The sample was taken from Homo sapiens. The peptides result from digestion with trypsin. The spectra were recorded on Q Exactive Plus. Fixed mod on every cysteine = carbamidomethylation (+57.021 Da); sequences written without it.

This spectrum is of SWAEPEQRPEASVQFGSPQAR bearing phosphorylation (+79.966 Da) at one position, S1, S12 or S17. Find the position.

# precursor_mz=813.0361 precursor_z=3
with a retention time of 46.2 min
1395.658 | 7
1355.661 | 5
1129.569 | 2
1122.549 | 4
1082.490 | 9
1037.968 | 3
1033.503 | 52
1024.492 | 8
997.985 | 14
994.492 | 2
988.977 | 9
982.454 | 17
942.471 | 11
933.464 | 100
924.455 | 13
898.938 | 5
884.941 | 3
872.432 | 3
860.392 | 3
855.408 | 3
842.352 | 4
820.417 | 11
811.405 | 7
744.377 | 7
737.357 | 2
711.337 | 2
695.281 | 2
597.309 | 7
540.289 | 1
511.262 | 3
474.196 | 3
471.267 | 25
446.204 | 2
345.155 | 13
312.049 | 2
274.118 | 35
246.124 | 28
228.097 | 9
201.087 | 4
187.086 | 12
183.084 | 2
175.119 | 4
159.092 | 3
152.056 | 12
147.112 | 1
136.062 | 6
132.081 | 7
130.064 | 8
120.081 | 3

site: S17 | peptide: SWAEPEQRPEASVQFGS(ph)PQAR. Agreement with y6 at 695.281 and y7 at 842.352 is found for S17 but not for S12. With the modification on S17 there is a fit to b2 at 274.118, b3 at 345.155 and y17²⁺ at 982.454; with it on S1 there is not.

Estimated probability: 0.99
Peak assignments:
| m/z | ion |
|---|---|
| 933.464 | y17-H3PO4²⁺ |
| 1033.503 | y19-H3PO4²⁺ |
| 274.118 | b2 |
| 246.124 | a2 |
| 471.267 | y4 |
| 982.454 | y17²⁺ |
| 997.985 | y18-H3PO4²⁺ |
| 345.155 | b3 |
| 820.417 | y15-H3PO4²⁺ |
| 1082.490 | y19²⁺ |
| 597.309 | y6-H3PO4 |
| 744.377 | y7-H3PO4 |
| 1355.661 | y13-H3PO4 |
| 175.119 | y1 |
| 201.087 | internal AE |
| 842.352 | y7 |
| 1037.968 | y18-H2O²⁺ |
| 474.196 | b4 |
| 860.392 | y15-H2O²⁺ |
| 872.432 | y8-H3PO4 |
| 159.092 | imm(W) |
| 884.941 | y16-H3PO4²⁺ |
| 511.262 | internal PEQR |
| 120.081 | imm(F) |
| 695.281 | y6 |
| 1129.569 | y11-H3PO4 |
| 446.204 | a4 |
| 737.357 | internal PEQRPE |
| 540.289 | y5-H3PO4 |